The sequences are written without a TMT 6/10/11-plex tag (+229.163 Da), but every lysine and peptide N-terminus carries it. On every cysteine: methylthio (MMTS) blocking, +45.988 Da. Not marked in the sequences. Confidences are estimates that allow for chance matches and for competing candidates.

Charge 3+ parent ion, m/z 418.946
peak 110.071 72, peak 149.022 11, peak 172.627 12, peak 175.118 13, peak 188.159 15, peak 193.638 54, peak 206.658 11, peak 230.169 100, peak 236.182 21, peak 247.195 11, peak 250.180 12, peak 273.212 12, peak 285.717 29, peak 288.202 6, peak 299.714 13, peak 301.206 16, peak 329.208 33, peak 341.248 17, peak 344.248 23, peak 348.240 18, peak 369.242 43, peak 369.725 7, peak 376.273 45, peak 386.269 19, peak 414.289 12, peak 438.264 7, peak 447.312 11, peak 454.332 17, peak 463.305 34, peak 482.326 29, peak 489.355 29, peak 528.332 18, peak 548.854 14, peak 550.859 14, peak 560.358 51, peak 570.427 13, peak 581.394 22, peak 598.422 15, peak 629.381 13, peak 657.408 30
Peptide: RLVPPSK
Probability correct: 0.99
Chemical formula: C52[13C]8H105N13[15N]2O13; Precursor neutral mass: 1253.816 Da; Residues whose order the peaks leave open: none
Assigned peaks:
376.273,y1 +K
463.305,y2 +S
560.358,y3 +P
657.408,y4 +P
329.208,y4++
386.269,b1 +R
193.638,b1++
250.180,b2++ +L
598.422,b3 +V
299.714,b3++
348.240,b4++ +P
482.326,b2-NH3
581.394,b3-NH3
570.427,a3
230.169,tag ion

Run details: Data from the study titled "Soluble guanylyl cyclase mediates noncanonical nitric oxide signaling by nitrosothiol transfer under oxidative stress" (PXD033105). The study covers Mus musculus and Rattus norvegicus. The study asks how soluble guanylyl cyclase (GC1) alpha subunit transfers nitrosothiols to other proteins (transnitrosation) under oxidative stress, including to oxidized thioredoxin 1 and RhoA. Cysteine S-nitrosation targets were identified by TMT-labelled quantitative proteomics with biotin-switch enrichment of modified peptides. The sample was digested using trypsin. The measurements were made on Q Exactive HF.